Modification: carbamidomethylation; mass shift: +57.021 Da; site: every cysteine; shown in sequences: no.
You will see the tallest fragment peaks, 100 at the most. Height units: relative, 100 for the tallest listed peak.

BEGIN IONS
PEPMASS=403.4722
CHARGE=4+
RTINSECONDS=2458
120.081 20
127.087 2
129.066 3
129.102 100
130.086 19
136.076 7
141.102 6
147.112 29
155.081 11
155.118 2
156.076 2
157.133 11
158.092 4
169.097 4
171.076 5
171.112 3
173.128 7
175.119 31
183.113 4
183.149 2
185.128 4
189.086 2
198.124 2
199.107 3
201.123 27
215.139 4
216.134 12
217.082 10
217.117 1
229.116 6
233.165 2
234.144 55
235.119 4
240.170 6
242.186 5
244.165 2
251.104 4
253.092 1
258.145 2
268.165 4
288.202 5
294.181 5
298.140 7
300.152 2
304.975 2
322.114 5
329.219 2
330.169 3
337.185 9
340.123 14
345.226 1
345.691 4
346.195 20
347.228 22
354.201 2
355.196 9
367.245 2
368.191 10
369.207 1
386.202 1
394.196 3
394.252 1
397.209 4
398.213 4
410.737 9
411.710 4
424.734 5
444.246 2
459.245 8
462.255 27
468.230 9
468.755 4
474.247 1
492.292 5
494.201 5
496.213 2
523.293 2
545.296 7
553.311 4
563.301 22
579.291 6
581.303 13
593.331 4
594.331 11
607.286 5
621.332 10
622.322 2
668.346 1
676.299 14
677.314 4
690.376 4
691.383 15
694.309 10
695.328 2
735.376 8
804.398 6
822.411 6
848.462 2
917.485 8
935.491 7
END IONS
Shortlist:
1. IKSDHPGISITDLSK (secure, 99%)
Modifications: none
Theoretical neutral mass: 1609.8675 Da
Bonds covered: 12 of 14
Protein's organism: Mus musculus
Marked peaks: 129.102 = y1-H2O; 130.086 = y1-NH3; 147.112 = y1; 216.134 = y2-H2O; 217.117 = y2-NH3; 234.144 = y2; 242.186 = b2; 258.145 = internal GIS; 268.165 = internal PGI; 322.114 = internal SDH-H2O; 329.219 = b3; 340.123 = internal SDH; 347.228 = y3; 355.196 = internal PGIS; 368.191 = b7²⁺; 424.734 = b8²⁺; 444.246 = b4; 459.245 = b9-H2O²⁺; 462.255 = y4; 545.296 = y5-H2O; 553.311 = a5; 563.301 = y5; 581.303 = b5; 735.376 = b7; 848.462 = b8; 917.485 = b9-H2O; 935.491 = b9

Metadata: The analysed material came from Mus musculus. The sample: material: male germ cells; fraction: fraction 3. Protease: trypsin. Setup: Q Exactive HF, HCD.